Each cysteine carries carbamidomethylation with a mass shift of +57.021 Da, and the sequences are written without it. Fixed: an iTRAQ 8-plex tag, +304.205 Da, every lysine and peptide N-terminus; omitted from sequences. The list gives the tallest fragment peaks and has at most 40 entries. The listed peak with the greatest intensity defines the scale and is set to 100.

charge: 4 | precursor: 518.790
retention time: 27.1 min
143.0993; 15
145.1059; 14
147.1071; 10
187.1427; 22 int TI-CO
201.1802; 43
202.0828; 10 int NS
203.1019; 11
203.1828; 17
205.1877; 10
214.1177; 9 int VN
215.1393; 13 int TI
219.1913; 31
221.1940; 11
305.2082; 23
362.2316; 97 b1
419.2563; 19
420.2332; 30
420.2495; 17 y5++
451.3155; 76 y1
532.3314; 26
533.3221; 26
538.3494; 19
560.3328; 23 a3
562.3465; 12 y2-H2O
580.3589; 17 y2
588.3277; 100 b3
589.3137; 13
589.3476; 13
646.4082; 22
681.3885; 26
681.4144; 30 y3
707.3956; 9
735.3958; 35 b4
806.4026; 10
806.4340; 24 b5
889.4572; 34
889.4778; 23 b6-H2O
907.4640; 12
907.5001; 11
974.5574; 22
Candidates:
1) GPEFATIVNSATEK	0.99
Theoretical neutral mass: 2071.1411 Da; Bond coverage: 8 of 13; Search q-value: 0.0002; Order not fixed by the main ion series: P2-E3, T6-N9, S10-A11

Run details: The specimen is from Arachis hypogaea. Sample details: run type: fraction series; material: shell; extract: high-pH reversed-phase peptide fraction; itraq channels: mixed treatment conditions. Enzyme used for proteolysis: trypsin. The peptides were measured on TripleTOF 5600.